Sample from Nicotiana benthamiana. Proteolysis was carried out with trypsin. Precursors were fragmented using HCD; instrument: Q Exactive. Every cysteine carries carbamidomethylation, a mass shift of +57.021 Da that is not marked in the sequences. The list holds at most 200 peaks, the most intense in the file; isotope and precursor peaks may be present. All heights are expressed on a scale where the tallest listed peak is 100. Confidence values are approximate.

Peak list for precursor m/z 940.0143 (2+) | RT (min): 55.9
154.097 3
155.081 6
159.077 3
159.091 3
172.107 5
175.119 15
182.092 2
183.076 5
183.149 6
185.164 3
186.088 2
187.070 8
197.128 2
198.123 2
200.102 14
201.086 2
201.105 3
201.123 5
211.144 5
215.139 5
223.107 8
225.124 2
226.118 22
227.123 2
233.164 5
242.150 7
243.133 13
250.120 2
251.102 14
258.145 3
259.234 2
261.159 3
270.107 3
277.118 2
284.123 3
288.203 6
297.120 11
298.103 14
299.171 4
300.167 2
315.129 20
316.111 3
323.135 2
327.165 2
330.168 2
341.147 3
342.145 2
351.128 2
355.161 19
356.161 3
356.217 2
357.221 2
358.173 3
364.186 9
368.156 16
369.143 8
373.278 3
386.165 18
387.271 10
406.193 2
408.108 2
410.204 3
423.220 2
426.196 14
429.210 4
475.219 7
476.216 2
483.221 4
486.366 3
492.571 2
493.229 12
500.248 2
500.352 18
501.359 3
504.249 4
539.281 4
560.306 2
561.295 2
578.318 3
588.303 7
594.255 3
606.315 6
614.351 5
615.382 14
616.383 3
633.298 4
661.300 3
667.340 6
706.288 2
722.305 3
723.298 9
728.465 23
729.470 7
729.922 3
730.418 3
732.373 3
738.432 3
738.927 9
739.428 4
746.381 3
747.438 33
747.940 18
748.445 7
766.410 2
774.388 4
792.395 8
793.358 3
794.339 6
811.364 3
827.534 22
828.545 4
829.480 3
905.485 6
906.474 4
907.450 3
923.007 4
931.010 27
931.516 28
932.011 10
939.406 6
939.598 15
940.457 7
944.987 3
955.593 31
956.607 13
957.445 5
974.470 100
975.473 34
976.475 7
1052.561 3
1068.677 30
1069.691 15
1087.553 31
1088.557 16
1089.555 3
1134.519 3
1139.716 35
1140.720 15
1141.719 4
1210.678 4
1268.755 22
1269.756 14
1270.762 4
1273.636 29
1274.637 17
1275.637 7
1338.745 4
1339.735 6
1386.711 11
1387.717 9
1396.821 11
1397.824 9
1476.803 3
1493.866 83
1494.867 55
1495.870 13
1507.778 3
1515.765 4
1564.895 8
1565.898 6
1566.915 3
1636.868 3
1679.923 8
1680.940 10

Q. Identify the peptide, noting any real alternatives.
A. QADAPQEALQVLDIVLR
Chance of being right: 99%

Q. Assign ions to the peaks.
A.
  175.119 y1+
  288.203 y2+
  387.271 y3+
  500.352 y4+
  615.382 y5+
  728.465 y6+
  827.534 y7+
  955.593 y8+
  1068.677 y9+
  1139.716 y10+
  1268.755 y11+
  1396.821 y12+
  1493.866 y13+
  747.438 y13++
  1564.895 y14+
  1679.923 y15+
  200.102 b2+
  315.129 b3+
  386.165 b4+
  483.221 b5+
  811.364 b8+
  738.432 y13-H2O++
  738.927 y13-NH3++
  182.092 b2-H2O+
  183.076 b2-NH3+
  297.120 b3-H2O+
  298.103 b3-NH3+
  368.156 b4-H2O+
  369.143 b4-NH3+
  594.255 b6-NH3+
  722.305 b7-H2O+
  723.298 b7-NH3+
  172.107 a2+
  358.173 a4+
  931.010 precursor-H2O++
  159.077 int. AD-CO
  187.070 int. AD
  198.123 int. PQ-CO
  201.086 int. EA
  226.118 int. PQ
  242.150 int. LQ
  284.123 int. DAP
  355.161 int. PQE
  426.196 int. APQE
  539.281 int. PQEAL
  667.340 int. PQEALQ
  201.105 b2+ M+1
  227.123 int. PQ M+1
  356.161 int. PQE M+1
  501.359 y4+ M+1
  616.383 y5+ M+1
  729.470 y6+ M+1
  739.428 y13-NH3++ M+1
  747.940 y13++ M+1
  748.445 y13++ M+2
  828.545 y7+ M+1
  931.516 precursor-H2O++ M+1
  932.011 precursor-H2O++ M+2
  1140.720 y10+ M+1
  1141.719 y10+ M+2
  1269.756 y11+ M+1
  1270.762 y11+ M+2
  1397.824 y12+ M+1
  1494.867 y13+ M+1
  1495.870 y13+ M+2
  1565.898 y14+ M+1
  1566.915 y14+ M+2
  1680.940 y15+ M+1

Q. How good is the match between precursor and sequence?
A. Against the calculated m/z of 940.0178, the error is -3.7 ppm.

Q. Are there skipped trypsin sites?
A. Zero.